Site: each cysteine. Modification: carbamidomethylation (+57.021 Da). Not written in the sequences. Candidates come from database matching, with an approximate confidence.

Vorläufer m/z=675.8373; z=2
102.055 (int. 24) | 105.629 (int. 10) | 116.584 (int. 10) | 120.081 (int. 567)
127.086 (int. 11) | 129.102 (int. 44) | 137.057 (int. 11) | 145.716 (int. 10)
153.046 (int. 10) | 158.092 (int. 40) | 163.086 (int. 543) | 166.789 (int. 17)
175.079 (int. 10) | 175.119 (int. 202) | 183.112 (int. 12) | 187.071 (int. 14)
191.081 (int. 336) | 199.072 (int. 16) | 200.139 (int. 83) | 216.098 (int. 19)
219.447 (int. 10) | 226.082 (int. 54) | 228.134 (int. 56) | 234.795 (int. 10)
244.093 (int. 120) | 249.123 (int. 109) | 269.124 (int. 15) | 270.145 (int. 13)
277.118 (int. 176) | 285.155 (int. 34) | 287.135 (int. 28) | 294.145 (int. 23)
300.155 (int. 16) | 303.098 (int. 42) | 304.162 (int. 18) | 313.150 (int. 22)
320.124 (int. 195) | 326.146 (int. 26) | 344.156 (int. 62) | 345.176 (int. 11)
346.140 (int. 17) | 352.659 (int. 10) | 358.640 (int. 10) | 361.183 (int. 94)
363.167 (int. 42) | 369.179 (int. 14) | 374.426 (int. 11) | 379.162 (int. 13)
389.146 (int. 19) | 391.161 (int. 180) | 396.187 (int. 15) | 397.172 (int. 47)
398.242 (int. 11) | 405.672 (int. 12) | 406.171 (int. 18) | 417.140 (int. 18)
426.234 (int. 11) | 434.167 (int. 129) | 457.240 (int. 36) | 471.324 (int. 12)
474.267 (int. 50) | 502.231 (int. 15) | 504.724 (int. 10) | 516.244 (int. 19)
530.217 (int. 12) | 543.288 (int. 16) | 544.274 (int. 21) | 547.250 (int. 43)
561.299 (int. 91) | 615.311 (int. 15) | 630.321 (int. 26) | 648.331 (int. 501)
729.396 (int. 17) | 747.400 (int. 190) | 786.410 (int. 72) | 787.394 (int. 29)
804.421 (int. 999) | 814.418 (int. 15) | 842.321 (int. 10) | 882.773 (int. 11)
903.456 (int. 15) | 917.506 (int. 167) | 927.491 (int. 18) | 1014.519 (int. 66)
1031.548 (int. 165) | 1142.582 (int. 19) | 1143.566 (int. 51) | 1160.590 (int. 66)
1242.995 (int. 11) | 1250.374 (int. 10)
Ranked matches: {"(+43.01)-FENLGVSSLGER": "high, 99%"}
Elemental formula: C57H91N17O21
Backbone bonds with an ion: 11 of 11
From protein: Deoxynucleoside triphosphate triphosphohydrolase SAMHD1 (SAMHD1, Q9Y3Z3)
Taxon: Homo sapiens
Observed mass: 1349.660 Da
Order not shown by the fragments: none
Annotation: 102.06 Imm-E, 120.08 Imm-F, 158.09 y_1-NH3, 163.09 a_1, 175.12 y_1, 187.07 internal GE, 191.08 b_1, 200.14 internal NL-CO, 216.10 internal EN-CO, 226.08 internal EN-H2O, 228.13 internal NL, 244.09 internal EN, 285.16 internal NLG, 287.14 y_2-NH3, 300.16 internal LGE, 304.16 y_2, 320.12 b_2, 344.16 y_3-NH3, 345.18 internal SSLG, 361.18 y_3, 406.17 a_3, 417.14 b_3-NH3, 434.17 b_3, 457.24 y_4-NH3, 474.27 y_4, 543.29 y_5-H2O, 544.27 y_5-NH3, 547.25 b_4, 561.30 y_5, 630.32 y_6-H2O, 648.33 y_6, 729.40 y_7-H2O, 747.40 y_7, 786.41 y_8-H2O, 787.39 y_8-NH3, 804.42 y_8, 917.51 y_9, 1014.52 y_10-NH3, 1031.55 y_10, 1142.58 y_11-H2O, 1143.57 y_11-NH3, 1160.59 y_11

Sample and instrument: The sample material stems from Homo sapiens. Conditions of this sample: clinical group: histologically normal; time: adult; material: CD4+ T cells; extract: basic reversed-phase peptide fractionation; method: basic reversed-phase fractionation, LTQ Orbitrap Velos; fraction: 11. The proteins underwent trypsin digestion. These are HCD spectra.